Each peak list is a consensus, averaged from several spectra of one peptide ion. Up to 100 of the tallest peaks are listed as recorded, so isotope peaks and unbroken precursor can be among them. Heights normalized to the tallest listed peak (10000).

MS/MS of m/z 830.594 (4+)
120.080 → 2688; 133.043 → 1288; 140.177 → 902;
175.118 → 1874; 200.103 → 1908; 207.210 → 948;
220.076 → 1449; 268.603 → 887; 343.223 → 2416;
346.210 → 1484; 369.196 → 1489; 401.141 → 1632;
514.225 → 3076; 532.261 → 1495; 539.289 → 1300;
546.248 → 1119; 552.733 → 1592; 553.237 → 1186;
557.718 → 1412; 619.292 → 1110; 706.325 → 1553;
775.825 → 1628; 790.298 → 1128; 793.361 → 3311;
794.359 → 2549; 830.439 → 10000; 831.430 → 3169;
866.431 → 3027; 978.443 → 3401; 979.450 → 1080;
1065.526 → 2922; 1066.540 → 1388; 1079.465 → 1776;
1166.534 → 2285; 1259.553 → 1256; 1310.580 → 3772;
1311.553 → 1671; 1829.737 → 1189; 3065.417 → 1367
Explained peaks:
  175.118 y1+
  369.196 y3+
  532.261 y4+
  619.292 y5+
  706.325 y6+
  793.361 y7+
  978.443 y9+
  1079.465 y10+
  1166.534 y11+
  1310.580 y13+
  1829.737 y17+
  1311.553 y26++
  775.825 y15-NH3++
  133.043 a1+
  220.076 a2+
  120.080 F immonium
  794.359 y7+ M+1
  979.450 y9+ M+1
Candidates:
  C[Carbamidomethyl]SQGQHGSTSGQSSTFDQEGSSTGQSSSYGHR	probable
Theoretical neutral mass: 3318.3464 Da
Cleavages seen: 12 of 31
Source protein: Hornerin (HRNR, Q86YZ3)
Taxon: Homo sapiens
Stretches of unproven order: C1-H6, G7-T15, F16-E19, G20-S21, G24-Q25, G30-H31

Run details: Organism: Homo sapiens. Fragmentation by HCD.